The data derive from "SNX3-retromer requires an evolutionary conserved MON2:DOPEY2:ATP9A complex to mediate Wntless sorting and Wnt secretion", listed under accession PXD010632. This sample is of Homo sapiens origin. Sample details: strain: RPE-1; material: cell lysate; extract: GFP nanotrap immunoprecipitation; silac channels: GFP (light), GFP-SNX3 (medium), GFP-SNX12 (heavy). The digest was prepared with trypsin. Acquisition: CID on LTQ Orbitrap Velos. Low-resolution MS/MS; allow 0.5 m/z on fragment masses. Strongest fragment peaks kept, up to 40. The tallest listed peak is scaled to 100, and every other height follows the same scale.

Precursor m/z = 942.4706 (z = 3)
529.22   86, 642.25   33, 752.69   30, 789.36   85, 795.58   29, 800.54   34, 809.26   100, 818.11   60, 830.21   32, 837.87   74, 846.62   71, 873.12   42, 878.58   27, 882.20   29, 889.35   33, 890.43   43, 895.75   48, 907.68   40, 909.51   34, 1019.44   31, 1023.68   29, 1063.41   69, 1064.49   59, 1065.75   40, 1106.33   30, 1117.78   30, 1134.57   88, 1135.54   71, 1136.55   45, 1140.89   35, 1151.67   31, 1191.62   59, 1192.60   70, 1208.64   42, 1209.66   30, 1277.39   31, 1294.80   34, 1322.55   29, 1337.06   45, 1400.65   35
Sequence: HVGPGVLSMANAGPNTNGSQFFIC[Carbamidomethyl]TIK[Label:13C(6)15N(2)] 90%
Modified residues: carbamidomethylation on C24 and a heavy SILAC label on K27
Error: +0.7 ppm
Bonds covered: 10 of 26
Protein: Peptidyl-prolyl cis-trans isomerase F, mitochondrial (PPIF, P30405)
Position in protein: 134-160
Protein's organism: Homo sapiens
Residues whose order the peaks leave open: H1-M9, A10-N11, P14-T16, S19-F21, C24-K27
Peaks accounted for: b17²⁺ at 809.26, b12 at 1134.57, y4 at 529.22, y6 at 789.36, b18²⁺ at 837.87, y15²⁺ at 846.62, b12 M+1 at 1135.54, b11 at 1063.41, y14²⁺ at 818.11, b13 at 1191.62, y10 at 1208.64, y5 at 642.25, b21²⁺ at 1019.44, y9 at 1151.67, y10 M+1 at 1209.66, b16²⁺ at 752.69, y16²⁺ at 882.20, y11 at 1322.55, b9 at 878.58